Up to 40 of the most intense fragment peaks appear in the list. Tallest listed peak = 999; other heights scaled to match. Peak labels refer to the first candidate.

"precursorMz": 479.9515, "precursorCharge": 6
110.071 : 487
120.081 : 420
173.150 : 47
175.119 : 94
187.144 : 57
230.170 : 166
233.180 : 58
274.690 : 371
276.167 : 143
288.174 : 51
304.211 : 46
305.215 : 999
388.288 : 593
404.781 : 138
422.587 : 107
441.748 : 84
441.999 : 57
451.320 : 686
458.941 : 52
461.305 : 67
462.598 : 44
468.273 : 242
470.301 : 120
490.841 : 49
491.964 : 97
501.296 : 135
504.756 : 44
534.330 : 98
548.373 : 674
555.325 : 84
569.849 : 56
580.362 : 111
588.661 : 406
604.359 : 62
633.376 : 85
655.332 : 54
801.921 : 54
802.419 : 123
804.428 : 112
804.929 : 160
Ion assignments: 451.320 y1, 548.373 y2, 274.690 y2++, 490.841 y3++, 555.325 b5++, 633.376 b6++, 422.587 b6+++, 468.273 b7+++, 501.296 b8+++, 588.661 b10+++, 110.071 Imm-H, 120.081 Imm-F, 305.215 intact tag
Potential peptides:
- (tmtpro)-K(tmtpro)GEADRHVFDMK(tmtpro)PK(tmtpro) (confidence 99%)
Modifications: a TMTpro tag on the N-terminus, a TMTpro tag on K1, a TMTpro tag on K12 and a TMTpro tag on K14
Formula: C104[13C]28H216N26[15N]8O33S
Precursor mass error: -1.3 ppm
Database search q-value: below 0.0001
Protein match: GTP-binding protein 4 (GTPBP4, Q9BZE4)
Location: 606-619
Organism: Homo sapiens

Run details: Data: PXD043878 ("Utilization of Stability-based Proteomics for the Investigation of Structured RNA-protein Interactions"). Organism: Homo sapiens. LNCaP nuclear lysates treated with RNA ligands; SPROX, TPP or triple helix pulldown; iFASP digestion, TMT 16-plex labelling, offline C18 cleanup; LC-MS/MS on Orbitrap Exploris 480. Proteins were digested with trypsin. Measured on Orbitrap Exploris 480 (HCD).